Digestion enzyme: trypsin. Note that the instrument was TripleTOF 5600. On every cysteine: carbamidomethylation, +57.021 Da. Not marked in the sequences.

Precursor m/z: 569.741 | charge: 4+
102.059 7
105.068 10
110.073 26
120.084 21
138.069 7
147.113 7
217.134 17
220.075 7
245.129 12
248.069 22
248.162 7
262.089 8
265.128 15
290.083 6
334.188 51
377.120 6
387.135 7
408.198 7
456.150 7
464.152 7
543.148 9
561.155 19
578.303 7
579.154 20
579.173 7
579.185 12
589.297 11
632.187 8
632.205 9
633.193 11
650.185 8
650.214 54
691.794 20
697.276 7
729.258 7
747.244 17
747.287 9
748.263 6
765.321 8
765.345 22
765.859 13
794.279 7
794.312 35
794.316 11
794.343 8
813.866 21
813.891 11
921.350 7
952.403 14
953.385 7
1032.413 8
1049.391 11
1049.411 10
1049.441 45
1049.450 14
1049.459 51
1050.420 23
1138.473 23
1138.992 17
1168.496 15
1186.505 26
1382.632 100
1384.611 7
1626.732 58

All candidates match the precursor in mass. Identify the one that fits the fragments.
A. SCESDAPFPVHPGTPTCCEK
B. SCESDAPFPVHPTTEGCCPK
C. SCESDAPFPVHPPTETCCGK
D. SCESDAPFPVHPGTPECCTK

SCESDAPFPVHPGTPECCTK (D).

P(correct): 0.99
Explained peaks: 147.11 -> y1, 248.16 -> y2, 408.20 -> y3, 697.28 -> y5, 794.32 -> y6, 952.40 -> y8, 1049.44 -> y9, 1186.51 -> y10, 1382.63 -> y12, 765.35 -> y13^2, 1626.73 -> y14, 813.87 -> y14^2, 248.07 -> b2, 377.12 -> b3, 464.15 -> b4, 579.17 -> b5, 650.21 -> b6, 1032.41 -> y9-NH3, 1168.50 -> y10-H2O, 561.16 -> b5-H2O, 632.21 -> b6-H2O, 729.26 -> b7-H2O, 220.08 -> a2, 1138.47 -> precursor^2, 217.13 -> internal-PF-CO, 245.13 -> internal-PF, 262.09 -> internal-CT, 290.08 -> internal-CE, 334.19 -> internal-PVH, 387.14 -> internal-PEC, 110.07 -> H immonium, 120.08 -> F immonium